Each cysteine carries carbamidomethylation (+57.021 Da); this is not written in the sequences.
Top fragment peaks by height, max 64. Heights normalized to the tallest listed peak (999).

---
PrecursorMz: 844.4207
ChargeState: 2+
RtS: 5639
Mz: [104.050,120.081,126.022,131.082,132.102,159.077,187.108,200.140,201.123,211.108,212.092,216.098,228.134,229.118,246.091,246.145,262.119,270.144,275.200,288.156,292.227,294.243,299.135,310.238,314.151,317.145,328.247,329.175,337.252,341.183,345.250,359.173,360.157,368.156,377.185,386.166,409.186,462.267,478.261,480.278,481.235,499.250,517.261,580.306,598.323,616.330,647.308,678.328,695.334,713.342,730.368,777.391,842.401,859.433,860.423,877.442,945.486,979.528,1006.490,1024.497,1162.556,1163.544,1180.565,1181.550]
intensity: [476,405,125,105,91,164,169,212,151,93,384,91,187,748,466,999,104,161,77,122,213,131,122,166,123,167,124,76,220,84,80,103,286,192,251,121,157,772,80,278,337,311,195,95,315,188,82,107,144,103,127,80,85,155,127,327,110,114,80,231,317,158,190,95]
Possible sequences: {"SAGTSLVNFFSSLMNL": 0.99}
Modified residues: none; Formula: C75H118N18O24S; Calculated monoisotopic mass: 1686.8287 Da; Share of listed intensity explained: 55%; Protein match: Apolipoprotein A-II (Apoa2, P09813); Location: 78-93; Organism: Mus musculus; Neutral mass: 1686.827 Da
Assignments: 120.08 [imm(F)], 131.08 [a2], 132.10 [y1], 159.08 [b2], 201.12 [int(SL)], 216.10 [b3], 228.13 [y2-H2O], 229.12 [y2-NH3], 246.09 [int(MN)], 246.15 [y2], 262.12 [int(NF)], 270.14 [int(SSL-H2O)], 288.16 [int(SSL)], 299.14 [b4-H2O], 317.15 [b4], 359.17 [y3-H2O], 360.16 [y3-NH3], 377.19 [y3], 386.17 [b5-H2O], 409.19 [int(NFF)], 499.25 [b6-H2O], 517.26 [b6], 598.32 [b7-H2O], 616.33 [b7], 647.31 [y6-NH3], 713.34 [b8-NH3], 730.37 [b8], 859.43 [b9-H2O], 877.44 [b9], 1006.49 [b10-H2O], 1180.57 [b12-H2O], 1181.55 [b12-NH3]

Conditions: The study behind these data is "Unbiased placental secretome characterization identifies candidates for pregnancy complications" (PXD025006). Material from Mus musculus was analysed. For digestion, trypsin was used. Instrument = Q Exactive.